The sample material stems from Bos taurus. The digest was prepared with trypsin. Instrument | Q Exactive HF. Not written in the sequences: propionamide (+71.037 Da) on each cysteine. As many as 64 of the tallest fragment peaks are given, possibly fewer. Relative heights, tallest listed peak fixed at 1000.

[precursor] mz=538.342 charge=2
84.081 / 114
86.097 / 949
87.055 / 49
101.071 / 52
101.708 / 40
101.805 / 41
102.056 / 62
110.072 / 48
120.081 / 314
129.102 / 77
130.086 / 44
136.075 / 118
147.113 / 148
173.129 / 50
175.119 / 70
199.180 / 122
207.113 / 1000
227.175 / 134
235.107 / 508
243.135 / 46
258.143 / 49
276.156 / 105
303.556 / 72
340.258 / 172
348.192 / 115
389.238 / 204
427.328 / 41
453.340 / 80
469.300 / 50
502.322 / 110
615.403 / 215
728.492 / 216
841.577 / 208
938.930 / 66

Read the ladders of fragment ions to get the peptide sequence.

Charge 2+ and m/z 538.342 put the neutral mass of the precursor at 1074.669 Da.

y ladder, starting at 19.018 for water plus a proton, read from the C-terminus:
y1 147.113: +128.095 = K
y2 276.156: +129.043 = E
y3 389.238: +113.082 = L/I
y4 502.322: +113.084 = L/I
y5 615.403: +113.081 = L/I
y6 728.492: +113.089 = L/I
y7 841.577: +113.085 = L/I
Last y -> MH+ (whole peptide): 234.10 = a gap that could be A + Y, or F + S, or H + P

In the b series, reading runs from the N-terminus and begins at a proton (1.007):
b2 235.107: +234.100 = a gap that could be A + Y, or F + S, or H + P
b3 348.192: +113.085 = L/I

These singly charged ions give only part of the sequence: <gap 234.100>LLLLLEK. Each L may be isoleucine.

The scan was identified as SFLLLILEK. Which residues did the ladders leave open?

SF accounts for the 234.100 gap (calc. 234.100).
Peptide mass: 1074.669 Da (calculated).

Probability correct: 0.99
Marked peaks: a2 (207.11), imm(L/I) (86.10), b2 (235.11), imm(F) (120.08), y6 (728.49), y5 (615.40), y7 (841.58), y3 (389.24), LLL internal (340.26), y1 (147.11), LL internal (227.18), LL-CO internal (199.18), b3 (348.19), imm(K-NH3) (84.08), y4 (502.32), y2 (276.16), LLLI internal (453.34), y1-H2O (129.10), imm(E) (102.06), LILE internal (469.30), y2-H2O (258.14), LE internal (243.14), y1-NH3 (130.09)